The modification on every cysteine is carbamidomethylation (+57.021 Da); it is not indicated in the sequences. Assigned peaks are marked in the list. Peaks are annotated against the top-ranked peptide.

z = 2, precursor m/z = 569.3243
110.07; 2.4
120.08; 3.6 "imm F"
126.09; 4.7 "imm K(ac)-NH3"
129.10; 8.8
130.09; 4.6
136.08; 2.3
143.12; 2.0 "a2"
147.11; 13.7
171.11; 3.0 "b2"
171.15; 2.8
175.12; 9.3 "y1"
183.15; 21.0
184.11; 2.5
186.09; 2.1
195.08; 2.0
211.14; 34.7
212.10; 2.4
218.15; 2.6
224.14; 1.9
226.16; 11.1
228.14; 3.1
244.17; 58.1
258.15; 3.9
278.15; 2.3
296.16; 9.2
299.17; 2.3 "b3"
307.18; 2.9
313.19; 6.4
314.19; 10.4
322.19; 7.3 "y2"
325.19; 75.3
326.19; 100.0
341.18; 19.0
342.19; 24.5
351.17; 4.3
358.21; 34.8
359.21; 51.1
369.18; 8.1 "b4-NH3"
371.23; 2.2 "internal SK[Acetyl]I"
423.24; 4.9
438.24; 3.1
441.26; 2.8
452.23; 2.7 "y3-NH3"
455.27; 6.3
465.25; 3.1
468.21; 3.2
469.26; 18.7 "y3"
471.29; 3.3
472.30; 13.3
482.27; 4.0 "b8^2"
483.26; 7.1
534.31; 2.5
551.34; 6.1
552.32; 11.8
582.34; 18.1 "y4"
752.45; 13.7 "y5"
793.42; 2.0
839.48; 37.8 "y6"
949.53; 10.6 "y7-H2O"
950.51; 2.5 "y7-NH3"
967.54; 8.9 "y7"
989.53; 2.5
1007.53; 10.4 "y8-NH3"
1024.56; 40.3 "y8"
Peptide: IGQSK[Acetyl]IFFR
Reliability: probable
Elemental formula: C54H84N14O13 | Calculated monoisotopic mass: 1136.6342 Da | Mass error: -0.2 ppm | Intensity explained: 26% | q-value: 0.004 | Observed mass: 1136.634 Da

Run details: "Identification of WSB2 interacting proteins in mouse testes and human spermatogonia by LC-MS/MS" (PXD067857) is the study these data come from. The study's record names Homo sapiens and Mus musculus. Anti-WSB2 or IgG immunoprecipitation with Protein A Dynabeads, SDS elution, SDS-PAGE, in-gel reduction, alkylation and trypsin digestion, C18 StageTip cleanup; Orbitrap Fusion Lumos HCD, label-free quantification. Experimental condition: material: testis lysate; treatment: anti-WSB2 pull-down. The proteins had been digested by trypsin. Note that the instrument was Orbitrap Fusion Lumos. Fragments with a clear isotope pattern were recalculated as singly charged ions.